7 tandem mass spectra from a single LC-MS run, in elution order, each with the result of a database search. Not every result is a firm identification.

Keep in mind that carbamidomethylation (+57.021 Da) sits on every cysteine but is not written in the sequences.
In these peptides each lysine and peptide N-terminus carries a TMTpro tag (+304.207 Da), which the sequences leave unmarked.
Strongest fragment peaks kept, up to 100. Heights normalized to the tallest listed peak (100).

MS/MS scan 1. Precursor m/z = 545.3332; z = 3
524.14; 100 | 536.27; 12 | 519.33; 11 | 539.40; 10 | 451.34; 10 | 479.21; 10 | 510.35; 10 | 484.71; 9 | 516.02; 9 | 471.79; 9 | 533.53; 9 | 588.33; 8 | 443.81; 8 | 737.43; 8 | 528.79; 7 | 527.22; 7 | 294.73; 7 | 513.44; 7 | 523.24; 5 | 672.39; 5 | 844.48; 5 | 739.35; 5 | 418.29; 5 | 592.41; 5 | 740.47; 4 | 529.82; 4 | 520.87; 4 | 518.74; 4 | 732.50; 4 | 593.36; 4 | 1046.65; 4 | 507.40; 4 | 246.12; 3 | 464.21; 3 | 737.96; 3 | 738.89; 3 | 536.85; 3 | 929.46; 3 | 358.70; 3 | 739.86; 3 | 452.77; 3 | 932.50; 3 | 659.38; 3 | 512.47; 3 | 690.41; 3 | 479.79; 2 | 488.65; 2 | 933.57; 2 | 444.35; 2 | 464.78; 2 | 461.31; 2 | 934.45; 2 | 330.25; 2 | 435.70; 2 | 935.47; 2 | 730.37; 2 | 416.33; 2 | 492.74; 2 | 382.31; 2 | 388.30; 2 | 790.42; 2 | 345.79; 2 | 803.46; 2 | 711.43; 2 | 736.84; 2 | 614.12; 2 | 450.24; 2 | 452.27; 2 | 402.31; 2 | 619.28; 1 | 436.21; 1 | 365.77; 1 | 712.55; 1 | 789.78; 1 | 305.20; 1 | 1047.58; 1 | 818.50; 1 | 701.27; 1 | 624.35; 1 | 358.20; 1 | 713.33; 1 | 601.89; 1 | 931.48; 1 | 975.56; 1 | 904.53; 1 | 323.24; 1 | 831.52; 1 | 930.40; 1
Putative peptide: TVNALTAAHK [probable]
Mods: only the fixed ones | Share of listed intensity explained: 41% | Backbone bonds with an ion: 5 of 9 | Observed mass: 1632.978 Da
Fragment assignments:
443.81,b6-H2O 2+
451.34,y1
452.27,y1 13C
452.77,b6 2+
479.21,b7-H2O 2+
524.14,b8 2+
539.40,precursor-H2O 3+
588.33,y2
592.41,b9 2+
659.38,y3
672.39,b4-H2O
690.41,b4
1046.65,b8
1047.58,b8 13C

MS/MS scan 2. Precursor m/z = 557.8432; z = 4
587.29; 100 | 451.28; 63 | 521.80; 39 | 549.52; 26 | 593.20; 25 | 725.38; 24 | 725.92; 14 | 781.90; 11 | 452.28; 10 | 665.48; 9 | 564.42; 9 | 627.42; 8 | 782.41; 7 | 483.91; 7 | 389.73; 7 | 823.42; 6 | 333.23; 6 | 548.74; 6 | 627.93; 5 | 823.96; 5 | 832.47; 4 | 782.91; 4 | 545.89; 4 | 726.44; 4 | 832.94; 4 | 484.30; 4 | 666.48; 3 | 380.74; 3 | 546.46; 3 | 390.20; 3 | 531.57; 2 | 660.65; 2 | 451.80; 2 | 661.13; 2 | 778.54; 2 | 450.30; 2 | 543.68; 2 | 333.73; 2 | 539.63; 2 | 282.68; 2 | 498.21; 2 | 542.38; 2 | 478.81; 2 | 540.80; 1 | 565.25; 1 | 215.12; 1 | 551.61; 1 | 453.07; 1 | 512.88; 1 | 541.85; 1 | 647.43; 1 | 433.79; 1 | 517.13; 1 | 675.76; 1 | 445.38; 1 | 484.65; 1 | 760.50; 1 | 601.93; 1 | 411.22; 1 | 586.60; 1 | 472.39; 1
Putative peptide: EKTGNDPVITLK as its M+1 isotope [confident]
Mods: only the fixed ones | Share of listed intensity explained: 31% | Backbone bonds with an ion: 6 of 11 | Species: Streptomyces formicae | Observed mass: 2227.344 Da (M+1 peak)
Fragment assignments:
333.23,y3 2+
451.28,y1
484.30,b3 2+
546.46,y2-H2O
564.42,y2
565.25,y2 13C
627.42,b6 2+
665.48,y3
666.48,y3 13C
725.38,b8 2+
781.90,b9 2+
832.47,b10 2+

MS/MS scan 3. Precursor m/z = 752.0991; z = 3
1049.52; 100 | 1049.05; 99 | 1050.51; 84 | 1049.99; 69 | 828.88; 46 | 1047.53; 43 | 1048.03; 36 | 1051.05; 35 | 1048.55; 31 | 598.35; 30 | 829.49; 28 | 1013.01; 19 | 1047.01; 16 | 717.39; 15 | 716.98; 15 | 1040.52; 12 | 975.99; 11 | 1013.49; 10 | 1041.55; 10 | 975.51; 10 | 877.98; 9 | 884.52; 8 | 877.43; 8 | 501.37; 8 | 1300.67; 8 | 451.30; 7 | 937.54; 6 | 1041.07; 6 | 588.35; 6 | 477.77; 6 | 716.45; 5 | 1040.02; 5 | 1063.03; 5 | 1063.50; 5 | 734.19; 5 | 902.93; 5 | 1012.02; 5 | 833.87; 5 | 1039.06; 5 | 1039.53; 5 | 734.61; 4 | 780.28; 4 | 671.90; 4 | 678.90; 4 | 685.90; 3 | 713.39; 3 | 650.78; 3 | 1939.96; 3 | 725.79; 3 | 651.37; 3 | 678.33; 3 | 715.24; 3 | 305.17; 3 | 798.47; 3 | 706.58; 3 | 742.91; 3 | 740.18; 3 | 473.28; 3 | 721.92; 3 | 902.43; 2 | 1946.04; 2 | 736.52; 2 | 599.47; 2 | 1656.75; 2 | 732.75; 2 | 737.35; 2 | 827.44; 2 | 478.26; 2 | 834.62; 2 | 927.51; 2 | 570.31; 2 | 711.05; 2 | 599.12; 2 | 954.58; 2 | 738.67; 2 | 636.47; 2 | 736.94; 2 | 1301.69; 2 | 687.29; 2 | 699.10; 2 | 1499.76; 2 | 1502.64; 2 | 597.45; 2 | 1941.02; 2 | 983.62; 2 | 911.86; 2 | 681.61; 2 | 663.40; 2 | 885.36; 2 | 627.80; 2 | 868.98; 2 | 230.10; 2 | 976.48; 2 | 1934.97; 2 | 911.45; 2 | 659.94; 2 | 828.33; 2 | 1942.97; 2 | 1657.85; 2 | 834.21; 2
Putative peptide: PVSPLRPGYVGNDFK [probable]
Mods: only the fixed ones | Share of listed intensity explained: 17% | Backbone bonds with an ion: 10 of 14 | Species: Streptomyces formicae | Observed mass: 2253.275 Da
Fragment assignments:
451.30,y1
473.28,a2
477.77,b6 2+
501.37,b2
570.31,b3-H2O
588.35,b3
598.35,y2
636.47,b9 2+
650.78,y9 2+
685.90,b10 2+
713.39,y3
798.47,b5
827.44,y4
828.33,y4 13C
828.88,b13 2+
877.98,y13 2+
884.52,y5
885.36,y5 13C
902.43,b14 2+
937.54,b6-NH3
954.58,b6
1300.67,y9
1301.69,y9 13C
1656.75,b13
1657.85,b13 13C

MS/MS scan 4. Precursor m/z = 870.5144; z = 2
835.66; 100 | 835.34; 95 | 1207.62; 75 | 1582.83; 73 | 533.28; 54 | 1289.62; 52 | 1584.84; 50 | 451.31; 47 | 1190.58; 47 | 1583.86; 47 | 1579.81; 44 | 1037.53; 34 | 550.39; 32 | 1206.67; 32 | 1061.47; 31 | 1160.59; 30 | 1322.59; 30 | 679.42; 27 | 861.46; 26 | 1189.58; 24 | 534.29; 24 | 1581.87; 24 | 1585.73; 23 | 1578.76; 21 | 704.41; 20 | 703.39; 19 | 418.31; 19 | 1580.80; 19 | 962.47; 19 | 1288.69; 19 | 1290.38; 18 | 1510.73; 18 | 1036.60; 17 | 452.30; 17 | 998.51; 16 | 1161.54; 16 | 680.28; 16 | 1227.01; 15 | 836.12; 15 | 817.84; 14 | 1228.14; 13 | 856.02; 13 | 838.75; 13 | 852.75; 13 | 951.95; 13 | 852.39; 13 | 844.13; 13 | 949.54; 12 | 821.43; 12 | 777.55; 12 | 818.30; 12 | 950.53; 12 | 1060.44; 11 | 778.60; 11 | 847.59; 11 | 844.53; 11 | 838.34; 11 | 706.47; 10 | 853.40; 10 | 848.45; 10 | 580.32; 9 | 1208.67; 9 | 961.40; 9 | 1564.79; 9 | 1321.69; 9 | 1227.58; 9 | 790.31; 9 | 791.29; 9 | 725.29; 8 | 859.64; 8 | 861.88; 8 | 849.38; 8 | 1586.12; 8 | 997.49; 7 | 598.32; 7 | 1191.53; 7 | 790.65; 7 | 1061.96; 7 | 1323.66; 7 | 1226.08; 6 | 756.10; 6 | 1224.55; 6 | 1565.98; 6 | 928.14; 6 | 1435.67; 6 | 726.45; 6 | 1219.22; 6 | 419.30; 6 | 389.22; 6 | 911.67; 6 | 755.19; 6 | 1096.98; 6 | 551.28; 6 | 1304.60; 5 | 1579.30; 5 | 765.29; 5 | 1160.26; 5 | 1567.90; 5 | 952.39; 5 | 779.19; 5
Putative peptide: LDGLSGNVEVK as its M+1 isotope [confident]
Mods: only the fixed ones | Share of listed intensity explained: 23% | Backbone bonds with an ion: 9 of 10 | Species: Streptomyces formicae | Observed mass: 1739.014 Da (M+1 peak)
Fragment assignments:
418.31,b1
419.30,b1 13C
451.31,y1
452.30,y1 13C
533.28,b2
534.29,b2 13C
550.39,y2
551.28,y2 13C
679.42,y3
680.28,y3 13C
703.39,b4
790.31,b5
847.59,b6
949.54,y6
961.40,b7
1036.60,y7
1060.44,b8
1189.58,b9
1206.67,y9
1288.69,b10
1304.60,y10-NH3
1321.69,y10

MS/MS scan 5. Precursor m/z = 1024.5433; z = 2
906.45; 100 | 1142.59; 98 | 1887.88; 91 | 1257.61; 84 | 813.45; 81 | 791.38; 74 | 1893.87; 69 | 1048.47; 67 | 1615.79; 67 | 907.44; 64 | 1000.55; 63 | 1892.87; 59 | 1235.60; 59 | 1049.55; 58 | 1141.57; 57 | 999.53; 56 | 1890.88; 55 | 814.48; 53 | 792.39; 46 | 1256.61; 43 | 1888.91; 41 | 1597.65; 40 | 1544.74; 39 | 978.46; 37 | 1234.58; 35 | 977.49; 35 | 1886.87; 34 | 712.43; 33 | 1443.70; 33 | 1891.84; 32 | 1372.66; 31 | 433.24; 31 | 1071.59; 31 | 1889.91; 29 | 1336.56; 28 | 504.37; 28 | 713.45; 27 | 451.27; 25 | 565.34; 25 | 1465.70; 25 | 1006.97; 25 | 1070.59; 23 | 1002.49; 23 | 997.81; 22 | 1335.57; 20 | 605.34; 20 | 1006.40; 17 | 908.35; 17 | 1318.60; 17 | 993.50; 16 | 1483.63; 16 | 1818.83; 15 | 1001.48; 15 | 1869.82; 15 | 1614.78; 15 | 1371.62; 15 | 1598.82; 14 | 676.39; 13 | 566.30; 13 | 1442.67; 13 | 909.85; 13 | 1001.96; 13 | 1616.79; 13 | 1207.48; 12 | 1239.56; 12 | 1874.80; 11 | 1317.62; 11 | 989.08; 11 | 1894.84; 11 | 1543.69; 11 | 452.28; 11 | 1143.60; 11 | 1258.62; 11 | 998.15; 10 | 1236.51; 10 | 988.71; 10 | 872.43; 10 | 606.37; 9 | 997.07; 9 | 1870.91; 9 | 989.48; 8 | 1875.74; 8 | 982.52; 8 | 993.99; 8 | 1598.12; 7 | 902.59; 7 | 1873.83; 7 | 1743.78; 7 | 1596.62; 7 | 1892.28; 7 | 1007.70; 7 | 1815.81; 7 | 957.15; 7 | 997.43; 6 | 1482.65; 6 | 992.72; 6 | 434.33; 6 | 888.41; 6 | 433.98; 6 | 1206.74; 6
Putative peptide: QATADDAAWTFNK as its M+1 isotope [confident]
Mods: only the fixed ones | Share of listed intensity explained: 40% | Backbone bonds with an ion: 12 of 12 | Species: Streptomyces formicae | Observed mass: 2047.072 Da (M+1 peak)
Fragment assignments:
433.24,b1
451.27,y1
504.37,b2
565.34,y2
605.34,b3
606.37,b3 13C
676.39,b4
712.43,y3
791.38,b5
792.39,b5 13C
813.45,y4
814.48,y4 13C
888.41,b6-H2O
906.45,b6
907.44,b6 13C
977.49,b7
982.52,y5-NH3
999.53,y5
1048.47,b8
1070.59,y6
1141.57,y7
1234.58,b9
1239.56,y8-NH3
1256.61,y8
1317.62,b10-H2O
1318.60,b10-NH3
1335.57,b10
1371.62,y9
1442.67,y10
1465.70,b11-NH3
1482.65,b11
1543.69,y11
1614.78,y12

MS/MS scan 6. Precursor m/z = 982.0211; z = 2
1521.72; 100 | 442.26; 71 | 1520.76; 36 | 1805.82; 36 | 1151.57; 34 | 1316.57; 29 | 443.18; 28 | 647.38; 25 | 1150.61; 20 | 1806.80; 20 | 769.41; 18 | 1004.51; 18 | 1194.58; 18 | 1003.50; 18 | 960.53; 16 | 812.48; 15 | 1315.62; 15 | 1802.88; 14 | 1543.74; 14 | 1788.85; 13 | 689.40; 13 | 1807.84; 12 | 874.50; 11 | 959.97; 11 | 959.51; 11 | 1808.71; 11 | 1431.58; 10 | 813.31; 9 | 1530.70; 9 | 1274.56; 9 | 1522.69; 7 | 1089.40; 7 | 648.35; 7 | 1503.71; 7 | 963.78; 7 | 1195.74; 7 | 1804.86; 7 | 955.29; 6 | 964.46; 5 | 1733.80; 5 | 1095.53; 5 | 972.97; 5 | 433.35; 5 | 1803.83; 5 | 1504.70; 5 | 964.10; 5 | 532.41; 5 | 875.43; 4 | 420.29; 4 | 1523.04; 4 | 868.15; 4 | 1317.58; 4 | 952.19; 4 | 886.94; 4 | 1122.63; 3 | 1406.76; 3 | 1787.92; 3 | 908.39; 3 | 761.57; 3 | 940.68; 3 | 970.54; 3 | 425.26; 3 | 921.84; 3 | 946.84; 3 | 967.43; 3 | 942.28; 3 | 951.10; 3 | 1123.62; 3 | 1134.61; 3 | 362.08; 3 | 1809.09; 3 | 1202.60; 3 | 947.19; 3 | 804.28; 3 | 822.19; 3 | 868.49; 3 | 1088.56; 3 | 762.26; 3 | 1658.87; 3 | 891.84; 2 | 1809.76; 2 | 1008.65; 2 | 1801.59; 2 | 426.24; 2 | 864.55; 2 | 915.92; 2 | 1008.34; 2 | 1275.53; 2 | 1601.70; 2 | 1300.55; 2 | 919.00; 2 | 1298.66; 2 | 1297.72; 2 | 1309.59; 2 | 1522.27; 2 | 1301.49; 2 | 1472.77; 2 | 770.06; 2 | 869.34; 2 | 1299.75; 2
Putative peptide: GAVDN[+0.9840]LEFPGTDPAVR [probable]
Mods: deamidation on N5 | Share of listed intensity explained: 47% | Backbone bonds with an ion: 11 of 15 | Species: Streptomyces formicae | Observed mass: 1962.028 Da
Fragment assignments:
362.08,b1
425.26,y4-NH3
433.35,b2
442.26,y4
443.18,y4 13C
532.41,b3
647.38,b4
648.35,b4 13C
762.26,b5
812.48,y8
813.31,y8 13C
875.43,b6
959.51,y9
972.97,precursor-H2O 2+
1004.51,b7
1088.56,y10
1134.61,b8-NH3
1151.57,b8
1298.66,y12-H2O
1316.57,y12
1317.58,y12 13C
1406.76,b11
1431.58,y13
1503.71,b12-H2O
1521.72,b12
1530.70,y14
1788.85,b15

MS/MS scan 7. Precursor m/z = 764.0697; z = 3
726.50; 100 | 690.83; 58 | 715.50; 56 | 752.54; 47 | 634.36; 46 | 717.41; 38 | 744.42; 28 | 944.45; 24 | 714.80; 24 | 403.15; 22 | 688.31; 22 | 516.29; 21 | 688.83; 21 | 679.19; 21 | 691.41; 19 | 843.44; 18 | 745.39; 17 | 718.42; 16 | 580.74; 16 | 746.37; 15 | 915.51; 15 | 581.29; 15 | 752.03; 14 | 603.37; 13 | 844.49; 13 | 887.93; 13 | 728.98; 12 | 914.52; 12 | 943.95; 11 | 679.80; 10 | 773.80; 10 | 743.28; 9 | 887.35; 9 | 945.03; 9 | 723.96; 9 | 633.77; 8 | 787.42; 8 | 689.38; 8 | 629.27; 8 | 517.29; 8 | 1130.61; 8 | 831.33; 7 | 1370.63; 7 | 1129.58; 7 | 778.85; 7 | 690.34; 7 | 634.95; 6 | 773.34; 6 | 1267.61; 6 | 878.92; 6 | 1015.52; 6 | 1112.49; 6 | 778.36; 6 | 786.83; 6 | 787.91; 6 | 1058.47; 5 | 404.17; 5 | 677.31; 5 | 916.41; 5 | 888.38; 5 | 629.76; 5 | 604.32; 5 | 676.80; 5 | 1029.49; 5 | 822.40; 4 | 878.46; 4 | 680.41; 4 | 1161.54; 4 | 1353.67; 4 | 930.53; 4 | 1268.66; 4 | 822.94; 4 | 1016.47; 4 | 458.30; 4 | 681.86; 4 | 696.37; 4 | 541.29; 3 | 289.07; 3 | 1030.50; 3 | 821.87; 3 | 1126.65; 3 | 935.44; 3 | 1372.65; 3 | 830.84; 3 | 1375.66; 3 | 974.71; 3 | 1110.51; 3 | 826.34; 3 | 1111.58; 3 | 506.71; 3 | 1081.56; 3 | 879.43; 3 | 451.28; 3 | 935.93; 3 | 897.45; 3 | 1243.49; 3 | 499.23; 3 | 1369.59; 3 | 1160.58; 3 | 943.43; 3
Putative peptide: NAINPTNMNTAVDIINNR as its M+1 isotope [likely] or NAINPTN[+0.9840]MNTAVDIINNR [unlikely] or NAINPTNMN[+0.9840]TAVDIINNR [unlikely]
Either deamidation, or the instrument picked a heavier isotope.
Species: Streptomyces formicae | Observed mass: 2289.187 Da (M+1 peak)
Fragment assignments, taking the likeliest candidate:
289.07,y2
403.15,y3
404.17,y3 13C
516.29,y4
517.29,y4 13C
603.37,b3
604.32,b3 13C
688.83,b10 2+
714.80,b11-H2O 2+
717.41,b4
718.42,b4 13C
723.96,b11 2+
744.42,y6
745.39,y6 13C
773.80,b12 2+
843.44,y7
887.93,b14 2+
914.52,y8
915.51,b6
916.41,b6 13C
935.93,y17 2+
944.45,b15 2+
1015.52,y9
1016.47,y9 13C
1029.49,b7
1030.50,b7 13C
1129.58,y10
1160.58,b8
1375.66,b10

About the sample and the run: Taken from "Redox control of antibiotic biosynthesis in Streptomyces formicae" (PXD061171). Biological source: Streptomyces formicae. Experimental condition: material: whole-cell biomass; medium: SFM agar; time: 5 days growth. Digestion enzyme: trypsin. Setup: Orbitrap Eclipse, CID. The fragment scans are low resolution (about ±0.5 m/z).